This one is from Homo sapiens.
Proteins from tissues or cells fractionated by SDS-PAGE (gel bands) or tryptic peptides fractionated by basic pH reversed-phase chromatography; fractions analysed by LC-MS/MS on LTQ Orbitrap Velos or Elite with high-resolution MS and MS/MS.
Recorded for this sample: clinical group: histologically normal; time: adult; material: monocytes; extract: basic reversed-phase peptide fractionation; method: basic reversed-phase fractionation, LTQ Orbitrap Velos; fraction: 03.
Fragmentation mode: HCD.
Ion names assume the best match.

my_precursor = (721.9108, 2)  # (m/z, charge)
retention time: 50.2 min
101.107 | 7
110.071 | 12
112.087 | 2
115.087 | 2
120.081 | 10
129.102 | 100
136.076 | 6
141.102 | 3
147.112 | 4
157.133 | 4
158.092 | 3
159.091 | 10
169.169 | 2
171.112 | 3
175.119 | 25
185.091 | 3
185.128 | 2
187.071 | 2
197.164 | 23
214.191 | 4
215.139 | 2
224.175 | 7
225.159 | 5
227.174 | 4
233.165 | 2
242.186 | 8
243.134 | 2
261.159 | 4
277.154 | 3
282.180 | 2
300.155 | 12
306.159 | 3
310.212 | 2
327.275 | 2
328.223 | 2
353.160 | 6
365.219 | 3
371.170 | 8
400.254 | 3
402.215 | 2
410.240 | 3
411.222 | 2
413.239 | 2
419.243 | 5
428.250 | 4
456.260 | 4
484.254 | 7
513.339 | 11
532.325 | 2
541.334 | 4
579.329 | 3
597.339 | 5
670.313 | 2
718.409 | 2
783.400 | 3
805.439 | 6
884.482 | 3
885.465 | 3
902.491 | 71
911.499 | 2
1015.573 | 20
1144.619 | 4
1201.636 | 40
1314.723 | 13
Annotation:
175.119 y1 +R
306.159 y2 +M
419.243 y3 +L
532.325 y4 +I
718.409 y5 +W
805.439 y6 +S
902.491 y7 +P
1015.573 y8 +L
1144.619 y9 +E
1201.636 y10 +G
1314.723 y11 +L
242.186 b2 +KL
428.250 b4 +GE
541.334 b5 +L
911.499 b8 +PSW
158.092 y1-NH3
402.215 y3-NH3
884.482 y7-H2O
885.465 y7-NH3
224.175 b2-H2O
225.159 b2-NH3
282.180 b3-NH3
410.240 b4-H2O
411.222 b4-NH3
101.107 a1
214.191 a2
400.254 a4
513.339 a5
171.112 internal LG
185.091 internal PS
187.071 internal GE
215.139 internal EL-CO
227.174 internal IL
243.134 internal EL
300.155 internal LGE
353.160 internal PSW-H2O
371.170 internal PSW
413.239 internal LGEL
484.254 internal LPSW
597.339 internal PSWIL
112.087 imm(R-NH3)
159.091 imm(W)
Call: KLGELPSWILMR (prob. 99%)
Modifications: none
Elemental formula: C67H111N17O16S
Precursor mass error: -3.1 ppm
Intensity explained: 63%
Bond coverage: 11 of 11
Protein match: ATP synthase F(0) complex subunit f, mitochondrial (ATP5MF, P56134)
Position in protein: 22-33
Residues the ladder does not order: none